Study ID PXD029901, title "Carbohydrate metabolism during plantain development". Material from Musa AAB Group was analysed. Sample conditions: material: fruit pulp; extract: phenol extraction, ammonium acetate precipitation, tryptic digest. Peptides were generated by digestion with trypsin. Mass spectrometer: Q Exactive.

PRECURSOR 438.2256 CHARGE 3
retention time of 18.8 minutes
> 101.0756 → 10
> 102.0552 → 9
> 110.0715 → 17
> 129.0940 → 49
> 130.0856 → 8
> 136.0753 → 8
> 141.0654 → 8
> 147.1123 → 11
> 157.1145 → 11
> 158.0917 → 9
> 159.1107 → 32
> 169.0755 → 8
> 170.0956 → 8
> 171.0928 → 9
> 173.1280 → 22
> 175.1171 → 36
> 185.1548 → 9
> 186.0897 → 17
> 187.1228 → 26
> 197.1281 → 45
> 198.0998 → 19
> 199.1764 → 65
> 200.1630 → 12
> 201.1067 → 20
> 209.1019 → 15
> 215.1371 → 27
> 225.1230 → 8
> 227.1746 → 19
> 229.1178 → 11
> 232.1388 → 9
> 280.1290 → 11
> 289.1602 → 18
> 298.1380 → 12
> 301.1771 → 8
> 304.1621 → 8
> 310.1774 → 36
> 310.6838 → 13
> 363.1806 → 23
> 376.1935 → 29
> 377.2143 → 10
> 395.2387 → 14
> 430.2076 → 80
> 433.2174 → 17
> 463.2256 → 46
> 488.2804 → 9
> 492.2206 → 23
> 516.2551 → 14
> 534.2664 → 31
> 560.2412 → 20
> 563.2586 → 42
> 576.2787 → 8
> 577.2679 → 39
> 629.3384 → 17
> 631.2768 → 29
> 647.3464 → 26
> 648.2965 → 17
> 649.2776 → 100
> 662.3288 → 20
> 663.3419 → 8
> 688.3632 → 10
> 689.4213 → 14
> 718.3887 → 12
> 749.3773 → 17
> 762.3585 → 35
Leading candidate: EIAHTIANSSNR
ID confidence: 0.99
Lower-ranked matches: n/a
Mass error: +1.4 ppm
Share of listed intensity explained: 29%
Observed mass: 1311.655 Da
Peak identities:
463.2256: y_4
577.2679: y_5
175.1171: y_1
534.2664: b_5-H2O
376.1935: y_3
631.2768: y_6-NH3
215.1371: a_2
647.3464: b_6-H2O
560.2412: y_5-NH3
289.1602: y_2
433.2174: b_4-H2O
648.2965: y_6
110.0715: immonium H
718.3887: b_7-H2O
280.1290: y_5-H2O++
158.0917: y_1-NH3
102.0552: a_1
225.1230: b_2-H2O